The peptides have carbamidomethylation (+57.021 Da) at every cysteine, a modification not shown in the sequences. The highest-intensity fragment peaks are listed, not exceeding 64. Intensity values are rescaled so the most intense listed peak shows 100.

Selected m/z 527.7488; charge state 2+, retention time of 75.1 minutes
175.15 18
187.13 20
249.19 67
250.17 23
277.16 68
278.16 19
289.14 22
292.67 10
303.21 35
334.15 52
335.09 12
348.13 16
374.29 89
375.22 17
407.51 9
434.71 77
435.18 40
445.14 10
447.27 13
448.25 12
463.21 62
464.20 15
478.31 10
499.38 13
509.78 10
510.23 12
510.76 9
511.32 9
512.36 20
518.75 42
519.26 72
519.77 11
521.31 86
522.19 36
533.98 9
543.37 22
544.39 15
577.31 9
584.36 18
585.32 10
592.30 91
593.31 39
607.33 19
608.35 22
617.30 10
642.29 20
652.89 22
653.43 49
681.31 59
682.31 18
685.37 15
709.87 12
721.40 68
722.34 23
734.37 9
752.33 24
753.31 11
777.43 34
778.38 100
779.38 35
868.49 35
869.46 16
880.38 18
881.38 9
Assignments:
- y5, 592.30
- y3, 374.29
- y4, 521.31
- y7(2+), 434.71
- y6, 721.40
- b4, 463.21
- b6, 681.31
- b3, 334.15
- p-H2O(2+), 518.75
- y5 isotope, 593.31
- y4 isotope, 522.19
- y2, 303.21
- y7, 868.49
- b7, 752.33
- y6 isotope, 722.34
- b2, 187.13
- b6 isotope, 682.31
- b8, 880.38
- y1, 175.15
- y3 isotope, 375.22
- y7 isotope, 869.46
- b4 isotope, 464.20
- b7 isotope, 753.31
- b4-H2O, 445.14
- b7-H2O, 734.37
- b8 isotope, 881.38
Candidate: DAFEAFAQR, secure
Calculated mass: 1053.4880 Da | Error: -4.7 ppm | Bonds covered: 7 of 8 | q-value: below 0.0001

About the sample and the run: The biological material was derived from Prymnesium parvum. Recorded for this sample: strain: 12B1; material: lyophilized cell pellet; extract: tryptic peptides (urea/SDS lysate). The digest was prepared with trypsin. Mass spectrometer Orbitrap Fusion, fragmentation CID. Expect fragment mass errors of up to 0.5 m/z.